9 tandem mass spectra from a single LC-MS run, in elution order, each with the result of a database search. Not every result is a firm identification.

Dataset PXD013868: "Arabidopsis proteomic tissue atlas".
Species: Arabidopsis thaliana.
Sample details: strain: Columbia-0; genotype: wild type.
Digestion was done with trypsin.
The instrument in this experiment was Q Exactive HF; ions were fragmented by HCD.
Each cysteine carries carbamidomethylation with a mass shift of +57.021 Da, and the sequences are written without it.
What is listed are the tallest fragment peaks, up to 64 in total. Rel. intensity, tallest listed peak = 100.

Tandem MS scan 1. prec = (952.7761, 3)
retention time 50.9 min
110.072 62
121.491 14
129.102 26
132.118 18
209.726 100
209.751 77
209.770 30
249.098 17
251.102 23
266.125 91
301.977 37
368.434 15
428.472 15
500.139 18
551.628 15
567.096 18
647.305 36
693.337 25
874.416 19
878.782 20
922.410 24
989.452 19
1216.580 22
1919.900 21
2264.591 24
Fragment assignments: y6 647.305 | y8 874.416 | y9 989.452 | y11 1216.580 | b2 266.125 | b6 693.337 | b8 922.410 | y1-H2O 129.102 | b2-NH3 249.098 | immonium H 110.072
Assignment: HQEAQVNN[Deamidated]GVSTEDKNLDNIGADEQK as its M+2 isotope
Match confidence: strong, 85%
Alternative assignments: HQEAQVN[Deamidated]NGVSTEDKNLDNIGADEQK as its M+2 isotope (very weak, 5%)

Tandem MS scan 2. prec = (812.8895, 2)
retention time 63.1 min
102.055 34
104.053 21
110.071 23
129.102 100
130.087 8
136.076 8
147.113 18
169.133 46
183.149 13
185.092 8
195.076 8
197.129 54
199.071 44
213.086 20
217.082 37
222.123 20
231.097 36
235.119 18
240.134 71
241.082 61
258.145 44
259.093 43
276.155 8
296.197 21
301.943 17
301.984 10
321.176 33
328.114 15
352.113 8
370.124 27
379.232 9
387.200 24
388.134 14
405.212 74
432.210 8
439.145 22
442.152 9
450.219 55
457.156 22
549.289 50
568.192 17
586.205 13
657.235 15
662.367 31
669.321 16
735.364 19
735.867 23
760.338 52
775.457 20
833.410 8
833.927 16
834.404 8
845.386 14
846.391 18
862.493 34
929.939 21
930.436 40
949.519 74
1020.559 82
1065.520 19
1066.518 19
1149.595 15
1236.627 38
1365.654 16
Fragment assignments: y1 147.113 | y3 321.176 | y4 450.219 | y5 549.289 | y6 662.367 | y7 775.457 | y8 862.493 | y9 949.519 | y10 1020.559 | y11 1149.595 | y12 1236.627 | y13 1365.654 | b2 259.093 | b3 388.134 | y1-H2O 129.102 | y1-NH3 130.087 | y4-H2O 432.210 | y7-H2O^2 379.232 | b2-H2O 241.082 | b3-H2O 370.124 | b4-H2O 457.156 | b5-H2O 586.205 | b6-H2O 657.235 | a1 102.055 | a2 231.097 | int ES-H2O 199.071 | int ES 217.082
Assignment: EEESEASSLLVESSK as its M+1 isotope
Match confidence: very strong, 99%

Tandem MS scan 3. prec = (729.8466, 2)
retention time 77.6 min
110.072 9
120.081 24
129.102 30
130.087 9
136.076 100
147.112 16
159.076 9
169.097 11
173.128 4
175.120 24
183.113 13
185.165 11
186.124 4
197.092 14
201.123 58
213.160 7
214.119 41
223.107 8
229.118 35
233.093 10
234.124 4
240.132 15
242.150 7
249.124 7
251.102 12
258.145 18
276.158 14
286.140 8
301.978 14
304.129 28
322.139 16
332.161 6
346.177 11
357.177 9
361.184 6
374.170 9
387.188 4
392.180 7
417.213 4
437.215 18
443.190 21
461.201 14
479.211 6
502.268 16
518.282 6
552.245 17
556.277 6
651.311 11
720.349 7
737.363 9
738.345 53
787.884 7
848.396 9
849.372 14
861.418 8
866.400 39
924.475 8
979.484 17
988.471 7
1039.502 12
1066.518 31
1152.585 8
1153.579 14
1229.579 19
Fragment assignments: y1 175.120 | y3 437.215 | y4 552.245 | y5 651.311 | y6 738.345 | y7 866.400 | y8 979.484 | y9 1066.518 | y10 1229.579 | b2 229.118 | b3 392.180 | b4 479.211 | b6 720.349 | y7-H2O 848.396 | y7-NH3 849.372 | b3-H2O 374.170 | b4-H2O 461.201 | a2 201.123 | int YS-CO 223.107 | int YS-H2O 233.093 | int LQ 242.150 | int YS 251.102 | immonium F 120.081 | immonium Y 136.076
Assignment: EVYSLQSVDFDR as its M+1 isotope
Match confidence: very strong, 99%

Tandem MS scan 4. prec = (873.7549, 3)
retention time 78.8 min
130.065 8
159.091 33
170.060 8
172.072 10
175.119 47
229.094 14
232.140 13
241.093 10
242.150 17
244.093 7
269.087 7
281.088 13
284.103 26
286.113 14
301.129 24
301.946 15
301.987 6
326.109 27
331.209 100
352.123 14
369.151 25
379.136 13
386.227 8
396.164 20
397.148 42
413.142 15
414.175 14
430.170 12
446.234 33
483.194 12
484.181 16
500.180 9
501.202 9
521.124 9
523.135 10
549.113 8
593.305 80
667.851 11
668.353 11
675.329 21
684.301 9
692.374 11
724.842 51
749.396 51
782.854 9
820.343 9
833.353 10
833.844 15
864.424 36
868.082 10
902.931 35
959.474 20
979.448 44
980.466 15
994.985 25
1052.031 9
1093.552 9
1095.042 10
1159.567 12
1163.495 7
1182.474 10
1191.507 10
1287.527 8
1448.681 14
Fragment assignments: y7 675.329 | y14 1448.681 | y14^2 724.842 | y18^2 902.931 | y19^2 959.474 | y20^2 994.985 | y22^2 1095.042 | y23^2 1159.567 | b2 301.129 | b3 430.170 | b2-NH3 284.103 | b3-NH3 413.142 | b4-NH3 500.180 | b6-NH3 684.301 | int ALG 242.150 | immonium W 159.091
Assignment: WNESLALGAIDPHDSLSHPTGASDK as its M+1 isotope
Match confidence: strong, 90%

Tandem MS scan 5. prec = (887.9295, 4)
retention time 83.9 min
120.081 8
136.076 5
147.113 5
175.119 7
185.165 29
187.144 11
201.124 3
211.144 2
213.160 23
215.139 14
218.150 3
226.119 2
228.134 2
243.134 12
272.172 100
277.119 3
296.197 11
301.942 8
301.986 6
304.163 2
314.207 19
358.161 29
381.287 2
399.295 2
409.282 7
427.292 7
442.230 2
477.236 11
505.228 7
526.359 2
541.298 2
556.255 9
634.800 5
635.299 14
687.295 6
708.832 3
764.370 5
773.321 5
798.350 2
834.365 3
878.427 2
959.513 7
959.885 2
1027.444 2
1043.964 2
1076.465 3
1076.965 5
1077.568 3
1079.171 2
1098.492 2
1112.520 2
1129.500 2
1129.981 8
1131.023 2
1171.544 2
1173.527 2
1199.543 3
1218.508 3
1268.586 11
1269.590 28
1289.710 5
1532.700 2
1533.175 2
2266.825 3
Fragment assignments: y1 175.119 | y2 272.172 | y6 773.321 | y14^2 798.350 | y19^2 1129.500 | b2 213.160 | b3 314.207 | b4 427.292 | b5 526.359 | b12 1289.710 | b3-H2O 296.197 | b4-H2O 409.282 | a2 185.165 | a4 399.295 | int TL-CO 187.144 | int VT 201.124 | int PI 211.144 | int TL 215.139 | int QP 226.119 | int IE 243.134 | immonium Y 136.076
Assignment: LVTLVEAGQHLQPIEYCPAEAVAHM[Oxidation]PCEDPR as its M+2 isotope
Match confidence: strong, 90%

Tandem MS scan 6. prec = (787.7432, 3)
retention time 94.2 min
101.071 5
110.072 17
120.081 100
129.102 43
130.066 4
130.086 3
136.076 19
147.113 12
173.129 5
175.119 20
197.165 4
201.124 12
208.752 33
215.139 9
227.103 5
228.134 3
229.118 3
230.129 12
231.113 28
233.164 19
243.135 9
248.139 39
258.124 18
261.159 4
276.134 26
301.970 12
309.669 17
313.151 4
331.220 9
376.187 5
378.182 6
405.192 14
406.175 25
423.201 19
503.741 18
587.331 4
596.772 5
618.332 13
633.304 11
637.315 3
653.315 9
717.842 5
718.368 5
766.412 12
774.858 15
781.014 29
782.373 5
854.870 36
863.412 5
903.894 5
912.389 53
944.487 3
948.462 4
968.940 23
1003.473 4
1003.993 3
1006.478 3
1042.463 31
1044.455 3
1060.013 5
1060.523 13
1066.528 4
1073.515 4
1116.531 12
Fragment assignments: y1 175.119 | y16^2 1003.473 | y17^2 1060.013 | immonium Q 101.071 | immonium H 110.072 | immonium F 120.081 | y17^2 isotope 1060.523
Assignment: KLLDVTETIHEEM[Oxidation]FQLIER as its M+1 isotope
Match confidence: very weak, 30%
Alternative assignments: KIIEVTDNTEDINRSMQVQK (very weak, 20%)

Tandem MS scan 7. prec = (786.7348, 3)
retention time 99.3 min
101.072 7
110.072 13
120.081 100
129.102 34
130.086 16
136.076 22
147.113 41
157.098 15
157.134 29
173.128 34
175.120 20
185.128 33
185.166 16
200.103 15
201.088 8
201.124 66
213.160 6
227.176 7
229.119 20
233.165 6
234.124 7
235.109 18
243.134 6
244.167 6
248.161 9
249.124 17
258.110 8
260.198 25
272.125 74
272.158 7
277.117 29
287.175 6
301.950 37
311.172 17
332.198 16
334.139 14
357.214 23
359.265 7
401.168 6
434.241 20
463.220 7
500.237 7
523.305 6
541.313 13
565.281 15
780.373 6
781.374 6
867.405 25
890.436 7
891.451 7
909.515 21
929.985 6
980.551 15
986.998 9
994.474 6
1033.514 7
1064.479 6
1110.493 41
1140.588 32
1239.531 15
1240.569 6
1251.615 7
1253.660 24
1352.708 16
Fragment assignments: y1 147.113 | y2 260.198 | y3 359.265 | y8 909.515 | y9 980.551 | y10 1140.588 | y11 1253.660 | y18^2 986.998 | b2 157.098 | b3 272.125 | b5 500.237 | y1-NH3 130.086 | a2 129.102 | int DAA 258.110 | int GDID 401.168 | int YAEV 463.220 | immonium Q 101.072 | immonium H 110.072 | immonium Y 136.076
Assignment: VGDIDAAYAEVLCAGDQHLVIK as its M+1 isotope
Match confidence: very strong, 99%

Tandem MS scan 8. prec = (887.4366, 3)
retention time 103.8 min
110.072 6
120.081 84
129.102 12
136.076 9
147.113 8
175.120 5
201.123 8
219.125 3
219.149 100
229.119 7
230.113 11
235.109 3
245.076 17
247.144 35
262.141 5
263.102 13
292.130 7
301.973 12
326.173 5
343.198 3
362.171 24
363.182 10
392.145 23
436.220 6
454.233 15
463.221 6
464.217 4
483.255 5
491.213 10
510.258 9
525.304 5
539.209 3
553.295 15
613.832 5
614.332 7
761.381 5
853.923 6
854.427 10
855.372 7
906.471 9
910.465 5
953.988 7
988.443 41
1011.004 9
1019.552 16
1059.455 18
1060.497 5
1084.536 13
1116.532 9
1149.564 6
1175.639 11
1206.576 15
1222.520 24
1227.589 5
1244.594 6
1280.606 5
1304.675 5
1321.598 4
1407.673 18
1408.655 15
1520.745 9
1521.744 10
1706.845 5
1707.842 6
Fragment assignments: y1 147.113 | y2 262.141 | y3 363.182 | y4 510.258 | y8 988.443 | y9 1116.532 | y10 1244.594 | y11 1407.673 | y12 1520.745 | y14 1706.845 | y14^2 853.923 | y15^2 910.465 | y16^2 953.988 | y17^2 1011.004 | y18^2 1084.536 | y20^2 1206.576 | b2 247.144 | b3 362.171 | b4 491.213 | y1-H2O 129.102 | a2 219.149 | a4 463.221 | int SL 201.123 | int FD-CO 235.109 | int DE 245.076 | int FD 263.102 | int YQ 292.130 | int FDE 392.145 | int FDEF 539.209 | immonium F 120.081 | immonium Y 136.076 | y14^2 isotope 854.427 | y12 isotope 1521.744 | y14 isotope 1707.842
Assignment: VFDEFNSLSVIYQKPSYMFTDK as its M+2 isotope
Match confidence: very strong, 99%

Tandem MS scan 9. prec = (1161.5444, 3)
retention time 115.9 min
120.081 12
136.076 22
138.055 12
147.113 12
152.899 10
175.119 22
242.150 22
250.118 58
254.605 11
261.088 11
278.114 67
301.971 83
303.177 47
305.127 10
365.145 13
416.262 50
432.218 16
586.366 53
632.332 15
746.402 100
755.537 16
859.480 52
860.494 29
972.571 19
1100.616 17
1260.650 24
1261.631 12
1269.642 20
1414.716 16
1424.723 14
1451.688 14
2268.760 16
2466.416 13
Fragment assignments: y1 175.119 | y2 303.177 | y3 416.262 | y5 586.366 | y6 746.402 | y7 859.480 | y8 972.571 | y9 1100.616 | y10 1260.650 | b2 242.150 | immonium Y 136.076
Assignment: LQISPHEISTCEDTTQSMYCQLLCGLLQR as its M+1 isotope
Match confidence: moderate, 80%
Alternative assignments: LQISPHEISTCEDTTQ[Deamidated]SMYCQLLCGLLQR (very weak, 5%)